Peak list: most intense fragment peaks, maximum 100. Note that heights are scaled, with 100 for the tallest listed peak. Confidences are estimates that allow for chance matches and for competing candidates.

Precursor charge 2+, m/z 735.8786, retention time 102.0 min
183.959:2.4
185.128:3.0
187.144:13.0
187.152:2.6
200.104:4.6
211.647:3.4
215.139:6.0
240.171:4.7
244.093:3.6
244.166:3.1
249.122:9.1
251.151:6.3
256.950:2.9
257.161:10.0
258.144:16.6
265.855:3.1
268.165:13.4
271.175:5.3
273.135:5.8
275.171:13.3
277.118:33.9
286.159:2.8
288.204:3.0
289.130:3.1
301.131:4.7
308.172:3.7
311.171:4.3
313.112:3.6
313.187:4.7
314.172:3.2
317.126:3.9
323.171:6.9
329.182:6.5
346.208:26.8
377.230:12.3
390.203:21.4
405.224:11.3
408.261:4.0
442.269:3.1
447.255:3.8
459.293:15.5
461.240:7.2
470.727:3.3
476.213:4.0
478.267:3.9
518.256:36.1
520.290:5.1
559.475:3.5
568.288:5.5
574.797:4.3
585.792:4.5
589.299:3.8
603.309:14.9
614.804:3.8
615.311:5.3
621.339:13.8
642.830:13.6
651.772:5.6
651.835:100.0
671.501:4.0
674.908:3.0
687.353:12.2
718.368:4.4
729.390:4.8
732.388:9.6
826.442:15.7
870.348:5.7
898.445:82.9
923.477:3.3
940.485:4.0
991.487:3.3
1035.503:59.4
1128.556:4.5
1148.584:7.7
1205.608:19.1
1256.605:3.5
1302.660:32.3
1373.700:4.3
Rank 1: PAPGLHYNTTMLR (secure, 99%)
Modified residues: none; Error: -1.5 ppm; Explained intensity: 57%; Bonds covered: 9 of 12; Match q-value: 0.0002; Protein: Sulfite reductase, dissimilatory-type, alpha subunit (dsrA-1, Q8K5E9); Protein positions: 115-127; Protein's organism: Chlorobaculum tepidum; Measured neutral mass: 1469.743 Da; Specificity: one end was not made by the enzyme; Stretches of unproven order: Y7-N8, T10-M11, L12-R13
Annotated peaks:
ion	m/z
y11++	651.835
y7+	898.445
y8+	1035.503
y8++	518.256
y11+	1302.660
y10+	1205.608
y10++	603.309
y5+	621.339
y11-H2O++	642.830
int. PGL	268.165
y12++	687.353
int. PGLH	405.224
y9+	1148.584
b4+	323.171
int. LH	251.151
int. HY-CO	273.135
int. PGLHY	568.288
y2-NH3+	271.175
y4+	520.290
int. HY	301.131
b7-H2O+	718.368
y12+	1373.700
y9++	574.797
int. GLH	308.172
y2+	288.204

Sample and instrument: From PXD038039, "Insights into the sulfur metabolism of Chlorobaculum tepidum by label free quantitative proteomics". The sample analysed here came from Chlorobaculum tepidum TLS. Experimental condition: material: whole cell lysate; time: 20 hours post incubation. Enzymatic digestion was performed using trypsin. Fragmentation = HCD.